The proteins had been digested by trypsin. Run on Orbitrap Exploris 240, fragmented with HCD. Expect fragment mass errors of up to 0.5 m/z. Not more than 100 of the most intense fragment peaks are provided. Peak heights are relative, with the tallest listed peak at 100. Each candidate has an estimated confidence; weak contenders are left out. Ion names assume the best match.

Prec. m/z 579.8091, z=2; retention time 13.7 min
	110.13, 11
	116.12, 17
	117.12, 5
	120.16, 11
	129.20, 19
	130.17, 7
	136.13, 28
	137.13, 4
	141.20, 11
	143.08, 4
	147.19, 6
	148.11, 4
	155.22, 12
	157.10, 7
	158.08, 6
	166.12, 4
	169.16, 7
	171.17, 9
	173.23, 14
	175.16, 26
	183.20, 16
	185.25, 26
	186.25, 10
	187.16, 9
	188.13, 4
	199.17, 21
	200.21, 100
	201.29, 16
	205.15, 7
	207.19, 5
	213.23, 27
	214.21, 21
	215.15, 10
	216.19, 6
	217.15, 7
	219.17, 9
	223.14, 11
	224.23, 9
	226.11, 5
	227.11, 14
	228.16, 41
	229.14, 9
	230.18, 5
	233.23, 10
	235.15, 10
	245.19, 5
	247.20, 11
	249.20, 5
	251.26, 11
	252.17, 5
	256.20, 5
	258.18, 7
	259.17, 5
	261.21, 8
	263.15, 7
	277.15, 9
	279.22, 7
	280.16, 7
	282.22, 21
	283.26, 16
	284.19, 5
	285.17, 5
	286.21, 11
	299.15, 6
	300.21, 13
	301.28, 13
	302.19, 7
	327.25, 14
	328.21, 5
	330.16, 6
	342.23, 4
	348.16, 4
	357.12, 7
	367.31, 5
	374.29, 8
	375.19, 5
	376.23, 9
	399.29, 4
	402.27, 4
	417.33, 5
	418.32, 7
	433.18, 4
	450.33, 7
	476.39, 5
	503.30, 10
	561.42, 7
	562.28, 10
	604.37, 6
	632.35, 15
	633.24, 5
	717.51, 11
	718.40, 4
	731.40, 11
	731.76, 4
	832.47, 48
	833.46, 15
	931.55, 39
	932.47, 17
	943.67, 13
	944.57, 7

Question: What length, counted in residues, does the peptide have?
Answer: 10 residues in total.

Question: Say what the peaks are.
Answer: 157.10 = y1-H2O, 175.16 = y1, 200.21 = a2, 228.16 = b2, 285.17 = y2-H2O, 286.21 = y2-NH3, 299.15 = a3, 327.25 = b3, 374.29 = y3, 503.30 = y4, 632.35 = y5, 633.24 = y5 isotope, 731.40 = y6, 832.47 = y7, 833.46 = y7 isotope, 931.55 = y8, 932.47 = y8 isotope

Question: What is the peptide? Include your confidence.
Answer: NIVTVEEAQR
Chance of being right: 0.99
Runners-up: none